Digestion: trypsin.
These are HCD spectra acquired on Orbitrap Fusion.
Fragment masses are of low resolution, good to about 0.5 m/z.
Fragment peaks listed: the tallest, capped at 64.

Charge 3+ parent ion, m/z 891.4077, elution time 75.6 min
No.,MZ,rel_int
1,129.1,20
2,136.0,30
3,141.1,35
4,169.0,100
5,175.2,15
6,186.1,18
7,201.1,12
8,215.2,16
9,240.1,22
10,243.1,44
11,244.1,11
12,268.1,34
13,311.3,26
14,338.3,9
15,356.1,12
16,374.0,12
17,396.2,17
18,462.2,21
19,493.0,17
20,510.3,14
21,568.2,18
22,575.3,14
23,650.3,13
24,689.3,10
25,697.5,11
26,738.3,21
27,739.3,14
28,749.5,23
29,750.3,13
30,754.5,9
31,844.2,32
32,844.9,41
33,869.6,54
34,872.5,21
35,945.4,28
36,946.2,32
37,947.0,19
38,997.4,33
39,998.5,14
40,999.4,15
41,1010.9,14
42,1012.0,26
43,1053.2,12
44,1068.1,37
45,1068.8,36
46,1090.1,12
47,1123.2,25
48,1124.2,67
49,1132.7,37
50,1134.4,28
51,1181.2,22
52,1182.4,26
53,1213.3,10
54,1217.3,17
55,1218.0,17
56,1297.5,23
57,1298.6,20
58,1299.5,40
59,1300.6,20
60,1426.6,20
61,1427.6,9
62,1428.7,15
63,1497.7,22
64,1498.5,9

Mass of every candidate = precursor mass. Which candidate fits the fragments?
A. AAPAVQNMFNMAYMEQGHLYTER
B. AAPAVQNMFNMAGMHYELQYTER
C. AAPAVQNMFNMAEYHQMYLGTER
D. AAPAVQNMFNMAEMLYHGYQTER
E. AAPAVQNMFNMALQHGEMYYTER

Answer C: AAPAVQNMFNMAEYHQMYLGTER. Matching the b and y ions to the spectrum gives 15 for A, 14 for B, 19 for C, 14 for D and 14 for E.

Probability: 0.99
Assignments:
* 136.0 = immonium Y
* 175.2 = y1
* 240.1 = b3
* 311.3 = b4
* 462.2 = y4
* 510.3 = a6
* 575.3 = y5
* 738.3 = y6
* 749.5 = y12++
* 844.2 = y21+++
* 869.6 = y7
* 945.4 = y15++
* 997.4 = y8
* 998.5 = y8 13C
* 1010.9 = y16++
* 1068.1 = y17++
* 1134.4 = y9 or b20++
* 1217.3 = y20++
* 1297.5 = y10
* 1298.6 = y10 13C
* 1426.6 = y11
* 1427.6 = y11 13C
* 1497.7 = y12
* 1498.5 = y12 13C